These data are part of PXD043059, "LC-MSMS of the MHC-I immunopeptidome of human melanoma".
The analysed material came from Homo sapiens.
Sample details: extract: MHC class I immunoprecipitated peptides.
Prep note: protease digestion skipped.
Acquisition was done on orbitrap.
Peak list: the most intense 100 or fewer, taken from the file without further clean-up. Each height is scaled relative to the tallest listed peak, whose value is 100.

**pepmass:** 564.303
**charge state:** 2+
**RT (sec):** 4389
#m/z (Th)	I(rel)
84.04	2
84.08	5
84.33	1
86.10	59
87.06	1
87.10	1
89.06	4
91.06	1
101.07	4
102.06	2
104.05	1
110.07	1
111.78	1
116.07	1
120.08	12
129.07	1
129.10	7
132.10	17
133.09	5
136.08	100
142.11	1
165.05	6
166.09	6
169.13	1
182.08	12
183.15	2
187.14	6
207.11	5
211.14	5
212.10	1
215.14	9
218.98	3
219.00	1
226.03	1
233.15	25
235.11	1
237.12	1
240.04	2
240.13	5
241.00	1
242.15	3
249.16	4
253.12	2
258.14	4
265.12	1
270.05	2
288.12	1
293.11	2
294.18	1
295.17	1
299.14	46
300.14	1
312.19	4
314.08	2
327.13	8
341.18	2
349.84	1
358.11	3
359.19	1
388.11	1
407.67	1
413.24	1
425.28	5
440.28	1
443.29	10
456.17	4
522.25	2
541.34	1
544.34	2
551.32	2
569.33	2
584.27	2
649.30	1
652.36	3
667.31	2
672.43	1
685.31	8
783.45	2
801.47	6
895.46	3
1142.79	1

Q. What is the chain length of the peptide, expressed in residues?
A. Residue count: 9.

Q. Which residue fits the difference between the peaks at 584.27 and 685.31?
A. The gap amounts to 101.04; the matching residue is threonine (T) at residue mass 101.05.

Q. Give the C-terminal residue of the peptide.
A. Leucine or isoleucine [L/I].

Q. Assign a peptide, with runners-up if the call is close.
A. {"YYEKTPLTL": "99%"}

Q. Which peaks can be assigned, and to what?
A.
m/z 84.08: K-NH3 immonium
m/z 86.10: L/I immonium
m/z 87.10: L/I immonium 13C
m/z 102.06: E immonium
m/z 132.10: y(1)+
m/z 136.08: Y immonium
m/z 183.15: int. PL-CO
m/z 211.14: int. PL
m/z 215.14: y(2)-H2O+
m/z 233.15: y(2)+
m/z 240.13: int. EK-H2O
m/z 258.14: int. EK
m/z 293.11: int. YE
m/z 294.18: int. TPL-H2O
m/z 299.14: a(2)+
m/z 300.14: a(2)+ 13C
m/z 312.19: int. TPL
m/z 327.13: b(2)+
m/z 341.18: int. EKT-H2O
m/z 359.19: int. EKT
m/z 413.24: int. TPLT
m/z 425.28: y(4)-H2O+
m/z 443.29: y(4)+
m/z 456.17: b(3)+
m/z 522.25: int. YEKT
m/z 544.34: y(5)+
m/z 584.27: b(4)+
m/z 667.31: b(5)-H2O+
m/z 672.43: y(6)+
m/z 685.31: b(5)+
m/z 783.45: y(7)-H2O+
m/z 801.47: y(7)+
m/z 895.46: b(7)+

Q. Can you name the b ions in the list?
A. b2, b3, b4, b5 and b7.